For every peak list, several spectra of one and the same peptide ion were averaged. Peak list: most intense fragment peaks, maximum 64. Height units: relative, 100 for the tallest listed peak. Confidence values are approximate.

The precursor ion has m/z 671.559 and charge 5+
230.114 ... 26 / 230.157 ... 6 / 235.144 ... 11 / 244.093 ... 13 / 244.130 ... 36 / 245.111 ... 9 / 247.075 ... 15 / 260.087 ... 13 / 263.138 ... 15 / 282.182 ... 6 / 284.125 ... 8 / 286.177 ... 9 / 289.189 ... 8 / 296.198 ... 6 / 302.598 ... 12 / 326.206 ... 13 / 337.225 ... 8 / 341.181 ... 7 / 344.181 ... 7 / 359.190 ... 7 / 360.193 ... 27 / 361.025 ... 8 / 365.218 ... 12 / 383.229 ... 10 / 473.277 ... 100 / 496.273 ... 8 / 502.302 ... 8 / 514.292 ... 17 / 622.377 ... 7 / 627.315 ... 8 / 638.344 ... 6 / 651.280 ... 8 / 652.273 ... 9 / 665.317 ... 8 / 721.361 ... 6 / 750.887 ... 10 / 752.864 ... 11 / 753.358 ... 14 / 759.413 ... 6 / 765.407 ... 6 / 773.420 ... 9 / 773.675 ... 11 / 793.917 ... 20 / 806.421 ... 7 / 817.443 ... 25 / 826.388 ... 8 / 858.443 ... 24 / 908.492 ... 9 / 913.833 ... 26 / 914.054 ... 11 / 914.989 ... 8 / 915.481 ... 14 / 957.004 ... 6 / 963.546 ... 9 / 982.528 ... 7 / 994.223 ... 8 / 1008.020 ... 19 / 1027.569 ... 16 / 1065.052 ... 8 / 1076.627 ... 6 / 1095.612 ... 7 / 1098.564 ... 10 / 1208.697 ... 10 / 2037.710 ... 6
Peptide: MDQAGIIRDLLIWLEGHLDHPLSLDNVAAK
Est. probability: 90%
Calculated mass: 3352.7602 Da
Matched intensity: 22%
Bond coverage: 10 of 29
What each peak is:
- 817.443: y8+
- 858.443: y16++
- 793.917: y15++
- 1008.020: y18++
- 514.292: y10++
- 1027.569: y10+
- 247.075: b2+
- 915.481: y17++ iso1
- 914.989: y17++
- 502.302: y5+
- 289.189: y3+
- 765.407: y14++

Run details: Organism of origin: Escherichia coli. The experiment used HCD for fragmentation.